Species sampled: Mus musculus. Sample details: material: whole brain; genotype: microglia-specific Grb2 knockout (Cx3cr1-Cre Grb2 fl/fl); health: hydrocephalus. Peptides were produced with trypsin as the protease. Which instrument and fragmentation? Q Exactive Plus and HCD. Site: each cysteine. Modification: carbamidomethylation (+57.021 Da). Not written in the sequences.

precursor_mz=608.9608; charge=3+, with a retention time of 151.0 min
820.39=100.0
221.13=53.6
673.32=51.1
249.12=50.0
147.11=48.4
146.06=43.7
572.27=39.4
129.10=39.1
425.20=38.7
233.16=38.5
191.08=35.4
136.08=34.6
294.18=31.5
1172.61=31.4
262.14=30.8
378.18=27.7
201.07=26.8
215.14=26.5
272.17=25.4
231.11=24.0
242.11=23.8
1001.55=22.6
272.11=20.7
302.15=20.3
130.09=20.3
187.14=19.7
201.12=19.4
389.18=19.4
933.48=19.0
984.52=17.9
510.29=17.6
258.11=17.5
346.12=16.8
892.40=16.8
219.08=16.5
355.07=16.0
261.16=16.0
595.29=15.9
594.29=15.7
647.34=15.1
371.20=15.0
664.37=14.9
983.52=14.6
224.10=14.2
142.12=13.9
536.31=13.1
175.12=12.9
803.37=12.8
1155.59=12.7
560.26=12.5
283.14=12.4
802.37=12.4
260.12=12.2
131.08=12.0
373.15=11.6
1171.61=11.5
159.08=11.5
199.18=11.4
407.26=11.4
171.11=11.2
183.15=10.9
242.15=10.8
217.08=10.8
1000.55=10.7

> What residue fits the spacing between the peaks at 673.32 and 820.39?
The observed gap, 147.07, agrees with the residue mass of phenylalanine (F), 147.07.

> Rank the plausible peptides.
{"LTSEEFNAIFTFYDK": "99%"}

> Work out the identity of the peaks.
- 129.10: y1-H2O
- 130.09: y1-NH3
- 136.08: Imm-Y
- 147.11: y1
- 187.14: a2
- 215.14: b2
- 262.14: y2
- 346.12: internal SEE
- 425.20: y3
- 560.26: b5
- 572.27: y4
- 673.32: y5
- 802.37: y6-H2O
- 803.37: b7-H2O
- 820.39: y6
- 892.40: b8
- 933.48: y7

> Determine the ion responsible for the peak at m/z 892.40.
The ion observed at m/z 892.40 is b8. It represents the first 8 residues (LTSEEFNA), charge 1+.